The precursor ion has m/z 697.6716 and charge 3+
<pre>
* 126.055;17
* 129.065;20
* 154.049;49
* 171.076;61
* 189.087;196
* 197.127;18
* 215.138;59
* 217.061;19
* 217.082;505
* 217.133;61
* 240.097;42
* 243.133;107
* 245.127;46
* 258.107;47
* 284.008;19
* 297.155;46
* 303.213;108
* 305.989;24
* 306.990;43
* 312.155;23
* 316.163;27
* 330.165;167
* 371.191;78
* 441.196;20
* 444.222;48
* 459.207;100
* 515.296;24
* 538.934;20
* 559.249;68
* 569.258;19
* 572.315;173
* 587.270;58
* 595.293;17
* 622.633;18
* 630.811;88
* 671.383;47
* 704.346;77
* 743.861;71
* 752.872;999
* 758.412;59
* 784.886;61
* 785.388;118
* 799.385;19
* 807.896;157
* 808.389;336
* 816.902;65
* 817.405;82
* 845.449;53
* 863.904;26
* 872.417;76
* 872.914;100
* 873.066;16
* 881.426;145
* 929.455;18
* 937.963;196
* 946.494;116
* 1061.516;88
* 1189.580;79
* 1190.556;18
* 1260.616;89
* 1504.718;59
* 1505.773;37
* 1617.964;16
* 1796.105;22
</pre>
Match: SELEQPFAQDTSSVGPDRK - very strong, 99%
Modified residues: none; Formula: C88H139N25O34; Theoretical neutral mass: 2089.9916 Da; Mass error: +0.6 ppm; Matched intensity: 87%; Backbone bonds with an ion: 15 of 18; Observed mass: 2089.993 Da; Order not shown by the fragments: S1-E2, P16-D17, R18-K19
Peak assignments:
189.087 → a2
215.138 → int EL-CO
217.082 → b2
217.133 → int PF-CO
240.097 → int EQ-H2O
243.133 → int EL
245.127 → int PF
258.107 → int EQ
303.213 → y2
312.155 → b3-H2O
316.163 → int PFA
330.165 → b3
371.191 → int LEQ
441.196 → b4-H2O
444.222 → int QPFA
459.207 → b4
515.296 → y4
559.249 → int PFAQD
569.258 → b5-H2O
572.315 → y5
587.270 → b5
595.293 → y11++
630.811 → y12++
671.383 → y6
704.346 → y13++
743.861 → y14-H2O++
752.872 → y14++
758.412 → y7
807.896 → y15-H2O++
808.389 → y15-NH3++
816.902 → y15++
817.405 → y15++ M+1
845.449 → y8
872.417 → y16-H2O++
872.914 → y16-NH3++
881.426 → y16++
937.963 → y17++
946.494 → y9
1061.516 → y10
1189.580 → y11
1260.616 → y12

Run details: Species sampled: Homo sapiens. Ions fragmented via HCD.